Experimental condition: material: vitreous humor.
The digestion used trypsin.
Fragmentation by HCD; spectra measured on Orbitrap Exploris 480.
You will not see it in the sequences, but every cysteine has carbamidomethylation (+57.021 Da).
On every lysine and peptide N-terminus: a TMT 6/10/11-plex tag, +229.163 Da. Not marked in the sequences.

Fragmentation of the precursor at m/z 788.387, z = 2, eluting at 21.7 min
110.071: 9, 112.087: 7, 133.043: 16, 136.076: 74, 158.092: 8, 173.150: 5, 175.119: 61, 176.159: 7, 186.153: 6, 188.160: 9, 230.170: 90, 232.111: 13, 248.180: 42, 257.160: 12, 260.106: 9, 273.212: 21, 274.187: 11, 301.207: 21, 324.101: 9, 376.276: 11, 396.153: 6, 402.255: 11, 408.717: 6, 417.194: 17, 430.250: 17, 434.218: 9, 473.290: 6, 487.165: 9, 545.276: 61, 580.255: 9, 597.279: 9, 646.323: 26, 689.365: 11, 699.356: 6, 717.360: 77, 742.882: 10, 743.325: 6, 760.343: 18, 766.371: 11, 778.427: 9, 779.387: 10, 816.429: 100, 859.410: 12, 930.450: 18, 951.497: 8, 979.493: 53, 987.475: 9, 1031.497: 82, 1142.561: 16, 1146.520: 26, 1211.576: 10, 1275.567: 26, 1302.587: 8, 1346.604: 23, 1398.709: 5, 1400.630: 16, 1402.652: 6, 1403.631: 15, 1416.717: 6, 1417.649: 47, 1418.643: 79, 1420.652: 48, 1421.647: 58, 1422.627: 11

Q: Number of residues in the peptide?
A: It has 11 residues.

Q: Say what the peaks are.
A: 112.09 -> imm. R-NH3, 133.04 -> imm. C(cam), 136.08 -> imm. Y, 158.09 -> y1-NH3, 175.12 -> y1, 230.17 -> cleaved tag, 232.11 -> internal-CV-CO, 257.16 -> y2-NH3, 260.11 -> internal-CV, 273.21 -> a1, 274.19 -> y2, 301.21 -> b1, 324.10 -> internal-YC, 402.26 -> a2, 417.19 -> y3-NH3, 430.25 -> b2, 434.22 -> y3, 487.17 -> internal-YYC, 545.28 -> b3, 580.26 -> y4-NH3, 597.28 -> y4, 646.32 -> b4, 689.37 -> a5, 699.36 -> b5-H2O, 717.36 -> b5, 760.34 -> y5, 779.39 -> p-H2O++, 816.43 -> b6, 859.41 -> y6, 930.45 -> y7, 951.50 -> a7, 979.49 -> b7, 1031.50 -> y8, 1142.56 -> b8, 1146.52 -> y9, 1275.57 -> y10, 1302.59 -> b9

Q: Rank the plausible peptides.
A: AEDTAVYYCVR
Probability correct: 99%
Could also be: none close

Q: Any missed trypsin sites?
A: Missed cleavages: none.

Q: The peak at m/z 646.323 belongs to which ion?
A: m/z 646.323: b4, the first 4 residues (AEDT), charge 1+.

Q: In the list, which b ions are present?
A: b1, b2, b3, b4, b5, b6, b7, b8 and b9.

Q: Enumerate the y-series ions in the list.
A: y1, y2, y3, y4, y5, y6, y7, y8, y9 and y10.